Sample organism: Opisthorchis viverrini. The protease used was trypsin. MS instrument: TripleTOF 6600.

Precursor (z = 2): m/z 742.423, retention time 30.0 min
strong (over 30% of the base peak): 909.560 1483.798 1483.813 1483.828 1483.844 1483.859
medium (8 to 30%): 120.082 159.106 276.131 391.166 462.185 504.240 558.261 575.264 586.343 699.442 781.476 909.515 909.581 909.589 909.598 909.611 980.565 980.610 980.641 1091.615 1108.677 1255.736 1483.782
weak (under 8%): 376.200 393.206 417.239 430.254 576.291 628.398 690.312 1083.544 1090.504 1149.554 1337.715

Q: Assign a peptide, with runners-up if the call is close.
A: IDFQAPIIRPWK, almost certain, 99%

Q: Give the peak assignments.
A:
* 120.08 = immonium F
* 376.20 = b(3)+
* 391.17 = DFQ internal
* 430.25 = y(3)+
* 504.24 = b(4)+
* 558.26 = b(5)-NH3+
* 575.26 = b(5)+
* 586.34 = y(4)+
* 699.44 = y(5)+
* 909.56 = y(7)+
* 980.61 = y(8)+
* 1091.62 = y(9)-NH3+
* 1108.68 = y(9)+
* 1255.74 = y(10)+
* 1337.72 = b(11)+
* 1483.84 = prec+

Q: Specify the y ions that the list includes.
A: y3, y4, y5, y7, y8, y9 and y10.

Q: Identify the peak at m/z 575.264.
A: m/z 575.264 is labelled b(5)+, which refers to the first 5 residues (IDFQA), charge 1+.

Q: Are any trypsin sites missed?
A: The peptide contains none.

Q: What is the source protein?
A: CWH43-like N-terminal domain-containing protein (T265_03529, A0A075A2Y1), residues 233 to 244.